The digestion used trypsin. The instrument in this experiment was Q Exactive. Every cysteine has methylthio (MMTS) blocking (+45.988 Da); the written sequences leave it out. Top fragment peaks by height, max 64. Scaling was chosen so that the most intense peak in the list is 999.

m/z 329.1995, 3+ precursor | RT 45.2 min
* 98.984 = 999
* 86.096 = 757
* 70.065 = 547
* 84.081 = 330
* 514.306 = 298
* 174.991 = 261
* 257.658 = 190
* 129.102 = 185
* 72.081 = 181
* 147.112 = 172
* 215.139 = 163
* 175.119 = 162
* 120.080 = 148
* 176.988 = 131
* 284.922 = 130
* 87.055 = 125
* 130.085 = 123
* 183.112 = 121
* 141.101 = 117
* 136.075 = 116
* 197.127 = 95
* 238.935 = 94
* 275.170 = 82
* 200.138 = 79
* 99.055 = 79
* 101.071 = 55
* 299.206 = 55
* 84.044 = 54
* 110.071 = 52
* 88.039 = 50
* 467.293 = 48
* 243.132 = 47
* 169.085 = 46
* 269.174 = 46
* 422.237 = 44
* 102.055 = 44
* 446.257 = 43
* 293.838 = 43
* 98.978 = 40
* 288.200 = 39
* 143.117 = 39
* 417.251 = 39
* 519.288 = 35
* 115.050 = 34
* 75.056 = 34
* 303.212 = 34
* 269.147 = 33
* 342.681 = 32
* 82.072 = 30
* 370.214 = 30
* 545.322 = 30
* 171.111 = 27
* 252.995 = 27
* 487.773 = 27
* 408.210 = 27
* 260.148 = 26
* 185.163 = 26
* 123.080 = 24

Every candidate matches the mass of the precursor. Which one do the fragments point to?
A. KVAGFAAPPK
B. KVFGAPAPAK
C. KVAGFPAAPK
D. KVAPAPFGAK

Option: D; peptide: KVAPAPFGAK. How many b and y ions match? 3 for A, 1 for B, 2 for C and 7 for D.

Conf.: 0.99
Annotated peaks:
mz,ion
70.07,immonium P
72.08,immonium V
84.08,immonium K-NH3
120.08,immonium F
129.10,y1-H2O
130.09,y1-NH3
141.10,b3-H2O 2+
147.11,y1
200.14,y2-H2O
260.15,y5 2+
275.17,y3
299.21,b3
422.24,y4
467.29,b5
519.29,y5